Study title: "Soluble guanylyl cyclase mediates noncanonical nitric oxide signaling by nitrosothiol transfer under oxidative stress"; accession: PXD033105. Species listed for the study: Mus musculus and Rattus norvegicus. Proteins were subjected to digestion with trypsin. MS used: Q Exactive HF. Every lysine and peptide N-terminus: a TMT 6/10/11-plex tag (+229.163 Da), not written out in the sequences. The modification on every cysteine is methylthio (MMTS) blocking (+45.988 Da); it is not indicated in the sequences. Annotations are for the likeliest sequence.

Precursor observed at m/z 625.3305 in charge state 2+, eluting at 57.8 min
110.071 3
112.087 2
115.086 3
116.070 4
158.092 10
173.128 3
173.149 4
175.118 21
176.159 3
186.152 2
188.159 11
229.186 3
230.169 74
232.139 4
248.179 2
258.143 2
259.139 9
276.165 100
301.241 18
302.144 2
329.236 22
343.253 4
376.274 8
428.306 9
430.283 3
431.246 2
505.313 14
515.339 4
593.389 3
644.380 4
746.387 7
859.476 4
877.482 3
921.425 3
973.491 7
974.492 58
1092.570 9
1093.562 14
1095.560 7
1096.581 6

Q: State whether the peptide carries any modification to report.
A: The answer is no.

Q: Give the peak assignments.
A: [(175.12, "y1"), (276.17, "y2"), (921.43, "y8"), (329.24, "b1"), (428.31, "b2"), (515.34, "b3"), (644.38, "b4"), (859.48, "b6"), (974.49, "b7"), (158.09, "y1-NH3"), (259.14, "y2-NH3"), (301.24, "a1"), (112.09, "Imm-R-NH3"), (230.17, "cleaved tag")]

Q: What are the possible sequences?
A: VVSETNDTR [0.99]

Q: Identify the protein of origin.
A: Keratin, type I cytoskeletal 18 (Krt18, P05784, Mus musculus), residues 411 to 419 (not unique: other genes encoding it, 2).